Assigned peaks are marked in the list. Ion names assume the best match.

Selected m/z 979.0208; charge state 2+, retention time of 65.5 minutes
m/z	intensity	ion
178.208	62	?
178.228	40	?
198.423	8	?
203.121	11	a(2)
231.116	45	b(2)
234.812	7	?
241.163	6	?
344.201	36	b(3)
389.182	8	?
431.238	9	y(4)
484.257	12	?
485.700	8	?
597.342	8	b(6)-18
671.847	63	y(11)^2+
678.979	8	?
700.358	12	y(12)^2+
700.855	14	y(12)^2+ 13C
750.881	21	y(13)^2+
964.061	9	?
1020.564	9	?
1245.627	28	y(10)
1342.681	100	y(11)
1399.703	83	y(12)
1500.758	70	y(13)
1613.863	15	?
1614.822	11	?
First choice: MVIITGPPEAQFK(gg)AQGR [90%]
Monoisotopic mass: 1956.0251 Da | Bonds covered: 7 of 16 | Order not shown by the fragments: M1-V2, P8-K13, A14-R17

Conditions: The sample derives from Homo sapiens. Experimental condition: strain: HEK293T; material: cells; genotype: mysterin RING finger mutant (H4014N) overexpression; extract: K-ε-GG ubiquitin remnant peptide enrichment. enzyme=trypsin. Note that the data were acquired on Orbitrap Fusion Lumos with HCD fragmentation.